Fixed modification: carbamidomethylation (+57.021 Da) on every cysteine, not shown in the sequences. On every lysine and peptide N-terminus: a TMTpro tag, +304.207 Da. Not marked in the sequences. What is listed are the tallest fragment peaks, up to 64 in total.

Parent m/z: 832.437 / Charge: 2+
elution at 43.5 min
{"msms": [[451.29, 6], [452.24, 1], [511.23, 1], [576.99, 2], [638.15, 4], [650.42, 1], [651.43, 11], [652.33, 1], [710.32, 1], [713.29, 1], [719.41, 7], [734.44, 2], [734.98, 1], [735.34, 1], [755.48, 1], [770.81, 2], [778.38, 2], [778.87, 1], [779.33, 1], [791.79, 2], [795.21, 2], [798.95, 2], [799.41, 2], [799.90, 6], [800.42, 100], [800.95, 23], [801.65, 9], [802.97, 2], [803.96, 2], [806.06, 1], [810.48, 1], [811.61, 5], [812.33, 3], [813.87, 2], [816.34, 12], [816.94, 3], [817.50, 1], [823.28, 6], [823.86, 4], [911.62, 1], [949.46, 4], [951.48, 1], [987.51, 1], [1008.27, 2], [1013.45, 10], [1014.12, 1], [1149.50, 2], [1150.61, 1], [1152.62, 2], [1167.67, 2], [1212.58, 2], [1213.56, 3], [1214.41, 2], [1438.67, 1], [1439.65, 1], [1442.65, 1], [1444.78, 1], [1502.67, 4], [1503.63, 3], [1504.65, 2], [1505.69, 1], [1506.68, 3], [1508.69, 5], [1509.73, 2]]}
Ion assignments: 451.29 = y1; 651.43 = y3; 652.33 = y3 M+1; 1013.45 = b6; 1212.58 = y8; 1213.56 = b8; 1214.41 = b8 M+1
Call: M(ox)TCQGDSLK
Probability correct: 90%
Modified residues: oxidation on M1
Theoretical neutral mass: 1662.8566 Da
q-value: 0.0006

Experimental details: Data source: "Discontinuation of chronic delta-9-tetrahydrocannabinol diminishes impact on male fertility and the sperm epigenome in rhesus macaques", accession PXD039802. Sample from Macaca mulatta. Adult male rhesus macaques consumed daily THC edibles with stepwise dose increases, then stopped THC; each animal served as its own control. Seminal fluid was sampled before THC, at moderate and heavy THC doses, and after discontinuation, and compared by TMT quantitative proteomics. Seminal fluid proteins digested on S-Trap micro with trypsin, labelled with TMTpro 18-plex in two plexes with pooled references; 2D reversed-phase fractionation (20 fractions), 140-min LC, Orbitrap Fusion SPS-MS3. Recorded for this sample: run type: fraction series; material: seminal fluid; mixed conditions: pre-THC, moderate THC, heavy THC and post-discontinuation samples plus pooled reference. The peptides come from proteins digested with trypsin. Instrument for these spectra: Orbitrap Fusion. Fragment masses are of low resolution, good to about 0.5 m/z.